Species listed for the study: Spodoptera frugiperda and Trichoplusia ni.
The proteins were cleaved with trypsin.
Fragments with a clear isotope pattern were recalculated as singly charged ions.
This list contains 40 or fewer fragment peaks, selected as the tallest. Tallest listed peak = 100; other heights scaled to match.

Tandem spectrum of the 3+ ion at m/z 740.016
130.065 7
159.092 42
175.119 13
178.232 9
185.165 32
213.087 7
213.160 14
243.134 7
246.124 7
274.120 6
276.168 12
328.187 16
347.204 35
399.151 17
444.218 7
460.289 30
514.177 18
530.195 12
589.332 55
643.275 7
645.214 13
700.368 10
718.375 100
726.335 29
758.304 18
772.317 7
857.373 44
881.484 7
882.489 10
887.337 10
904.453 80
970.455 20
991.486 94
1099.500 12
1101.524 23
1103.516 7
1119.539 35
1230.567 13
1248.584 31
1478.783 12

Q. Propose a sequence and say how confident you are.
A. LVDPDGEMLEQSWEEIATR
Reliability: 99%

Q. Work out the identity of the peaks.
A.
imm(W) 159.092
y(1) 175.119
a(2) 185.165
int DP 213.087
b(2) 213.160
int LE 243.134
int SW-CO 246.124
int SW 274.120
y(2) 276.168
b(3) 328.187
y(3) 347.204
int PDGE 399.151
y(7)-NH3 2+ 444.218
y(4) 460.289
int PDGEM 530.195
y(5) 589.332
int PDGEML 643.275
y(6)-H2O 700.368
y(6) 718.375
b(7) 726.335
b(8) 857.373
y(7) 904.453
b(9) 970.455
y(8) 991.486
b(10) 1099.500
y(9)-H2O 1101.524
y(9) 1119.539
y(10)-H2O 1230.567
y(10) 1248.584

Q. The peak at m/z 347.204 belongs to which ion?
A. m/z 347.204, ion y(3), the last 3 residues (ATR), charge 1+.